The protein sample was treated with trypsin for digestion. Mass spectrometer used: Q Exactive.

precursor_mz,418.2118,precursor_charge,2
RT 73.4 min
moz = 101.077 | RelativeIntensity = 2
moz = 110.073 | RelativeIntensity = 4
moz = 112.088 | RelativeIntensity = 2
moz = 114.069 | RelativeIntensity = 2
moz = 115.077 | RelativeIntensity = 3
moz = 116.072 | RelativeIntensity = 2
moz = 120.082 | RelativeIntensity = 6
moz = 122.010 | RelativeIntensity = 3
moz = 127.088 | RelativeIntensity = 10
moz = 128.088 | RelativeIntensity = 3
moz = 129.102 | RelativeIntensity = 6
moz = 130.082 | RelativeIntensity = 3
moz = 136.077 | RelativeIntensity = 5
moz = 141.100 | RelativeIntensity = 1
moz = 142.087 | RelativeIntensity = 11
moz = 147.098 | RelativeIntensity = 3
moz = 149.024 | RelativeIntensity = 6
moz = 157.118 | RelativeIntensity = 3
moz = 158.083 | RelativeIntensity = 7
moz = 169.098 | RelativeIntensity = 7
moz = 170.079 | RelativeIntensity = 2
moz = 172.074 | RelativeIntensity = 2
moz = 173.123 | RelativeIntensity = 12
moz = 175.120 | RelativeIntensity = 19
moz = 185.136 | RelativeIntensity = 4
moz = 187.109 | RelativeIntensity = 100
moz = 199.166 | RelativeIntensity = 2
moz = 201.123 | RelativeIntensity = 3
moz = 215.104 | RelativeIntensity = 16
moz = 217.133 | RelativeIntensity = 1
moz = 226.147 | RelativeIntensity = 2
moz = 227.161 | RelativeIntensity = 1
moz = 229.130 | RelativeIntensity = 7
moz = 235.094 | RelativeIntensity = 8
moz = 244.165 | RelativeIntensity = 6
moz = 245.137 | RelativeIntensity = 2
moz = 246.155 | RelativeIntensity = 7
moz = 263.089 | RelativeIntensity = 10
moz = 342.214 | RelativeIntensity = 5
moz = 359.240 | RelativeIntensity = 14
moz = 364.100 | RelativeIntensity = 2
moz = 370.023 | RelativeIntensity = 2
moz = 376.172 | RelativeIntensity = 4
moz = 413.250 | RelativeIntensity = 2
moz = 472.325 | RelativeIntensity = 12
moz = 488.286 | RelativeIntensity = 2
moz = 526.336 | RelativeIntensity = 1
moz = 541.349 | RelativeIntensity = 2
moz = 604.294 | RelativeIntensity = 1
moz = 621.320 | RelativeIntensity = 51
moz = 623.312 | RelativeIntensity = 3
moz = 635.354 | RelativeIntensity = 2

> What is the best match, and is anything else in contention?
DVC(mmts)LLAR
Confidence: very high, 98%

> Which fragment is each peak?
ion	m/z
a_2	187.109
y_5	621.320
y_1	175.120
b_2	215.104
y_3	359.240
y_4	472.325
C(mmts)L internal	263.089
C(mmts)L-CO internal	235.094
y_2	246.155
y_2-NH3	229.130
y_3-NH3	342.214
C(mmts)LL internal	376.172
b_3	364.100
imm(R-NH3)	112.088
y_5-NH3	604.294